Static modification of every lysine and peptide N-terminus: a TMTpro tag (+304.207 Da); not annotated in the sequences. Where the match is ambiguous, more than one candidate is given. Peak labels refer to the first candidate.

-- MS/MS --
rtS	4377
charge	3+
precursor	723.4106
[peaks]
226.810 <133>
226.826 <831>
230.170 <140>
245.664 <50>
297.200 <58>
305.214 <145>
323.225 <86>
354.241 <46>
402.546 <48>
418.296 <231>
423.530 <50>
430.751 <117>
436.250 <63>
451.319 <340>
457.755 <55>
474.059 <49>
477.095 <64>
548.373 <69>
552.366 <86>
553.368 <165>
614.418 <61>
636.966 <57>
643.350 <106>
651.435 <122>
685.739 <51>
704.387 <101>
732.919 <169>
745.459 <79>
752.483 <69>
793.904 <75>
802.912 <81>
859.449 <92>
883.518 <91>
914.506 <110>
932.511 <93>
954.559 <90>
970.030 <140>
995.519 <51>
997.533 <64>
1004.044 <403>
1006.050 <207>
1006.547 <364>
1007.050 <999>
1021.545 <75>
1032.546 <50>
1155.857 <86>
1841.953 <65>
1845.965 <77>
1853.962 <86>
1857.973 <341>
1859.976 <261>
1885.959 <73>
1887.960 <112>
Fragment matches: 451.319 -> y1 +K, 651.435 -> y3 +SL, 752.483 -> y4 +T, 883.518 -> y5 +M, 954.559 -> y6 +A, 732.919 -> y10 2+, 704.387 -> b4, 430.751 -> b5 2+ +R, 643.350 -> b9 2+, 802.912 -> b12 2+ +MTS, 859.449 -> b13 2+ +L, 914.506 -> b6-NH3, 457.755 -> b6-NH3 2+, 793.904 -> b12-H2O 2+, 305.214 -> whole tag
Possible sequences:
1. GNLDRAPWAMTSLK | 0.99
Mods: only the fixed ones
Calculated mass: 2167.2069 Da
Residues the ladder does not order: G1-D4, A6-W8

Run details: Peptides were generated by digestion with trypsin. The measurements were made on Orbitrap Fusion Lumos.